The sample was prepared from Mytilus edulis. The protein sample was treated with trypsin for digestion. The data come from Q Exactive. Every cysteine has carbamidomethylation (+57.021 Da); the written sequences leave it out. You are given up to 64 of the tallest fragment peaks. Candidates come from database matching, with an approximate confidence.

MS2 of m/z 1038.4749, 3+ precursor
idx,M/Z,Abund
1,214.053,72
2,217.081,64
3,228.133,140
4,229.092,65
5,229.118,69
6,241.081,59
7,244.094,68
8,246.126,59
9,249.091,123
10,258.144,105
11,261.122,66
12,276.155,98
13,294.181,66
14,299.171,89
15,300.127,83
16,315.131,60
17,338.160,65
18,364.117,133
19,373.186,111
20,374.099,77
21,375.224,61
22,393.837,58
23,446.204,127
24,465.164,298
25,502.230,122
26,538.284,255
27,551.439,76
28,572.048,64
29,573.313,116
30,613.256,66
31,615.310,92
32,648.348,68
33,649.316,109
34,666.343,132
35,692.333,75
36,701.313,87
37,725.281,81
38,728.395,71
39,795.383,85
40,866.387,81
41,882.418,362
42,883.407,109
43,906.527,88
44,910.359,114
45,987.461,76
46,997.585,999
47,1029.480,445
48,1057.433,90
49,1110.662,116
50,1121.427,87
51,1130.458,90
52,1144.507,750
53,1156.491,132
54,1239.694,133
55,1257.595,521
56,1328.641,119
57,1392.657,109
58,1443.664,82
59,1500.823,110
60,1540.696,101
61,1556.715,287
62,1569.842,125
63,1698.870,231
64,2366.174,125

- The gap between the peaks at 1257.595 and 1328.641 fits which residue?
  The gap equals 71.046 and corresponds to alanine (A), which has a residue mass of 71.037.

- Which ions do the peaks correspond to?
  y2 +EK 276.155
y3 +V 375.224
y4 +Y 538.284
y5 +Q 666.343
y6 +E 795.383
y7 +S 882.418
y8 +F 1029.480
y9 +D 1144.507
y10 +L 1257.595
y11 +A 1328.641
y13 +NN 1556.715
b2 +TM[Oxidation] 249.091
b3 +D 364.117
b4 +T 465.164
b6 +PY 725.281
b8 +GQ 910.359
b9 +F 1057.433
b10 +V 1156.491
y2-H2O 258.144
y5-NH3 649.316
y15-H2O++ 883.407
DT internal 217.081
QV internal 228.133
NN internal 229.092
LD internal 229.118
PY internal 261.122
NAL internal 299.171
NNA internal 300.127
PYGQ internal 446.204

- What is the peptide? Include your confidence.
  TM[Oxidation]DTPYGQFVSSQVNNALDFSEQYVEK
Confidence: firm

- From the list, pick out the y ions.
  y2, y3, y4, y5, y6, y7, y8, y9, y10, y11 and y13.

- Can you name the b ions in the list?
  b2, b3, b4, b6, b8, b9 and b10.